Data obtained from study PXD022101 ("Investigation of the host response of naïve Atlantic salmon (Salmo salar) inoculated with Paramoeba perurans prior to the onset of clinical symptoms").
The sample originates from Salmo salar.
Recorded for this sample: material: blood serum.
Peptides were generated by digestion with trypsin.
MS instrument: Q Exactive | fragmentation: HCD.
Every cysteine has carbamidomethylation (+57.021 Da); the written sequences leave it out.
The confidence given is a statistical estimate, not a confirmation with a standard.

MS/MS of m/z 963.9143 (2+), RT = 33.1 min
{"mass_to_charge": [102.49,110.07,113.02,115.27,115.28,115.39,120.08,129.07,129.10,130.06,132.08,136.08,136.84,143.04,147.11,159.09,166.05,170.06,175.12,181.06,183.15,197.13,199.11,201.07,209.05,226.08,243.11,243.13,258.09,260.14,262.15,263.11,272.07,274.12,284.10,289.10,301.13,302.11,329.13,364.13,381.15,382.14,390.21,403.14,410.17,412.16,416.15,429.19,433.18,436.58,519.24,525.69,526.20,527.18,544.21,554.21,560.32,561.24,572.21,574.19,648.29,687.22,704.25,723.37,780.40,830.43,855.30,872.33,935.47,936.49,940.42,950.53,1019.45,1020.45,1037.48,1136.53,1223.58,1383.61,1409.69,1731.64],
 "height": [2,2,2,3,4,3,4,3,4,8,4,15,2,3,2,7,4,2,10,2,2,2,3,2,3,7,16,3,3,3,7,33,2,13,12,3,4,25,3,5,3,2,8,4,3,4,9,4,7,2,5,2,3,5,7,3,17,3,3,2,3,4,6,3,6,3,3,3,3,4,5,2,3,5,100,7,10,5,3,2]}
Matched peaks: 175.12 (y1+) | 262.15 (y2+) | 390.21 (y3+) | 560.32 (y5+) | 723.37 (y6+) | 780.40 (y7+) | 940.42 (y8+) | 1037.48 (y9+) | 519.24 (y9++) | 1136.53 (y10+) | 1223.58 (y11+) | 1383.61 (y12+) | 302.11 (b2+) | 416.15 (b3+) | 544.21 (b4+) | 704.25 (b5+) | 1020.45 (y9-NH3+) | 284.10 (b2-H2O+) | 526.20 (b4-H2O+) | 527.18 (b4-NH3+) | 687.22 (b5-NH3+) | 872.33 (b7-H2O+) | 274.12 (a2+) | 197.13 (internal-VP) | 243.11 (internal-NQ) | 258.09 (internal-PC) | 289.10 (internal-QC) | 301.13 (internal-WN) | 403.14 (internal-NQC) | 429.19 (internal-WNQ) | 136.08 (immonium Y) | 159.09 (immonium W)
Best match: DWNQCSVPCGYGIQSR
ID confidence: 0.99
Alternative assignments: n/a
Modifications: only the fixed ones
Calculated mass: 1925.8149 Da
Bonds covered: 13 of 15
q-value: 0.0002
Taxon: Salmo salar
Precursor neutral mass: 1925.814 Da
Order not fixed by the main ion series: D1-W2, G12-I13